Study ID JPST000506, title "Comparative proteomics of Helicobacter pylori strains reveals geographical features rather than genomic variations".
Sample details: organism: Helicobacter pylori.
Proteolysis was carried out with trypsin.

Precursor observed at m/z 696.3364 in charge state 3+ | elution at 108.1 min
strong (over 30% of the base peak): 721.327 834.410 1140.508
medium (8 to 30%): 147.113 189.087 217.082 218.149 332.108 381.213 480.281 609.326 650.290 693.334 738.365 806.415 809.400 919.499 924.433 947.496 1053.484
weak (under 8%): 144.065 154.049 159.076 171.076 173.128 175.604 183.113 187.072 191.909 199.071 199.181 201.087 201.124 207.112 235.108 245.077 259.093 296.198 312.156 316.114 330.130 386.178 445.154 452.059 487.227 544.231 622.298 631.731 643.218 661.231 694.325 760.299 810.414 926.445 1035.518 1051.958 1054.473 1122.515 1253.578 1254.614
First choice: RNDTYALISEDAEEVYAK
Confidence in the match: 99%
Mods: none
Chemical formula: C90H139N23O34
Calculated monoisotopic mass: 2085.9855 Da
Precursor error: +0.9 ppm
Explained intensity: 90%
Precursor neutral mass: 2085.987 Da
Order not fixed by the main ion series: R1-D3
Explained peaks:
147.113 → y1
159.076 → internal-DA-CO
187.072 → internal-DA
189.087 → internal-DT-CO
199.071 → internal-DT-H2O
201.087 → internal-AE
201.124 → y2-NH3
217.082 → internal-DT
218.149 → y2
235.108 → b4-H2O(2+)
245.077 → internal-ED
259.093 → internal-EE
316.114 → internal-EDA
330.130 → internal-AEE
332.108 → internal-SED
381.213 → y3
386.178 → b3
445.154 → internal-EDAE
480.281 → y4
487.227 → b4
609.326 → y5
622.298 → a5
650.290 → b5
693.334 → a6
721.327 → b6
738.365 → y6
806.415 → a7
809.400 → y7
834.410 → b7
919.499 → a8
924.433 → y8
947.496 → b8
1053.484 → y9
1140.508 → y10
1253.578 → y11